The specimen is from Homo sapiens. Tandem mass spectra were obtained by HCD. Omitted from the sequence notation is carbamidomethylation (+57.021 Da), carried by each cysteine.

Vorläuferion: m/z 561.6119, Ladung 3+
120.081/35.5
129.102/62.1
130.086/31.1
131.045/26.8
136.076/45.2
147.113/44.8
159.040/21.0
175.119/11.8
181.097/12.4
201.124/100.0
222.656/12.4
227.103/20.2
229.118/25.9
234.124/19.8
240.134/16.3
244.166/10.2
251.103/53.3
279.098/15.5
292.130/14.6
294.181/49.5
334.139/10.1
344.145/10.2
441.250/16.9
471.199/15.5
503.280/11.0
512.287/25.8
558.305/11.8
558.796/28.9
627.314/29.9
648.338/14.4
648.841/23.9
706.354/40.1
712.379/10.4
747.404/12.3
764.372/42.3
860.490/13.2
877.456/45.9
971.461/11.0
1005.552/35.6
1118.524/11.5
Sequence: [Carbamyl]-DIDYQKLHDAFFK, 0.99
PTMs: carbamylation on the N-terminus
Chemical formula: C78H111N19O23
Matched intensity: 82%
Bonds covered: 11 of 12
Stretches of unproven order: Y4-Q5
Fragment annotation: Imm-F 120.08; y1-H2O 129.10; y1-NH3 130.09; a1 131.05; Imm-Y 136.08; y1 147.11; b1 159.04; int. ID-CO 201.12; int. ID 229.12; int. DY-CO 251.10; int. DY 279.10; int. YQ 292.13; y2 294.18; int. DAF 334.14; y3 441.25; int. HDAF 471.20; y8++ 503.28; y4 512.29; y9-H2O++ 558.31; y9-NH3++ 558.80; y5 627.31; y10++ 648.84; y11++ 706.35; y6 764.37; y7 877.46; y8 1005.55